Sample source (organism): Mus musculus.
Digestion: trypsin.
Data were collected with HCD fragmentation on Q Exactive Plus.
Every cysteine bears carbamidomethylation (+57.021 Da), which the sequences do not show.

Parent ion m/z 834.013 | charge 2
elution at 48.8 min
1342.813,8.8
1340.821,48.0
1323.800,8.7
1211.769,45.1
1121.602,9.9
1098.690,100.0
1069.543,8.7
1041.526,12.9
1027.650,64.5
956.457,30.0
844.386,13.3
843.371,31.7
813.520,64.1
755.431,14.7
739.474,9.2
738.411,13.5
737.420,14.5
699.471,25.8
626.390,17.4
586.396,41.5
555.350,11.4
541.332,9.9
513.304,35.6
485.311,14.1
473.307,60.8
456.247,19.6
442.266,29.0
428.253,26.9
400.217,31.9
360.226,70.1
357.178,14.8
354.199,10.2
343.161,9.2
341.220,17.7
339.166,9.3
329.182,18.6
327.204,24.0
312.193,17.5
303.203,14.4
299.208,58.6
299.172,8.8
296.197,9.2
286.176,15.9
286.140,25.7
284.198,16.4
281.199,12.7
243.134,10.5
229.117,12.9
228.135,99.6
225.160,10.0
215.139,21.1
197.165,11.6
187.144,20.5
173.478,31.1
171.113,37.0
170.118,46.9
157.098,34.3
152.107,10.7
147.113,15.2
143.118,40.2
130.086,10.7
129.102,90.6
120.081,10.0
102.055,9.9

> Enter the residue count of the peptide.
16 residues in total.

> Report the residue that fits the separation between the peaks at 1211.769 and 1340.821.
The gap amounts to 129.052; the matching residue is glutamate (E) at residue mass 129.043.

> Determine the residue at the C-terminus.
Lysine, i.e. K.

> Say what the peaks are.
y1 = 147.113, y3 = 303.203, y4 = 360.226, y5 = 473.307, y6 = 586.396, y7 = 699.471, y8 = 813.520, y9 = 1027.650, y10 = 1098.690, y11 = 1211.769, y12 = 1340.821, b2 = 171.113, b3 = 228.135, b4 = 327.204, b5 = 456.247, y1-H2O = 129.102, y1-NH3 = 130.086, y3-NH3 = 286.176, y10-NH3++ = 541.332, y12-NH3 = 1323.800, a2 = 143.118, a4 = 299.208, a5 = 428.253, internal-GV = 157.098, internal-EI-CO = 215.139, internal-VE = 229.117, internal-EI = 243.134, internal-ILG = 284.198, internal-GVE = 286.140, internal-K(+86.04)N = 329.182, internal-NII = 341.220, internal-AK(+86.04)N = 400.217, internal-K(+86.04)NI = 442.266, internal-IAK(+86.04)N = 513.304, internal-K(+86.04)NII = 555.350, Imm-E = 102.055

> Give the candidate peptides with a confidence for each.
GLGVEIAK(+86.04)NIILGGVK
Probability: 90%

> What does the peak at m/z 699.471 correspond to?
That peak, m/z 699.471, is y7: the last 7 residues (IILGGVK), charge 1+.

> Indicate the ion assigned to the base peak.
The ion observed at m/z 1098.690 is y10. It represents the last 10 residues (AKNIILGGVK), charge 1+.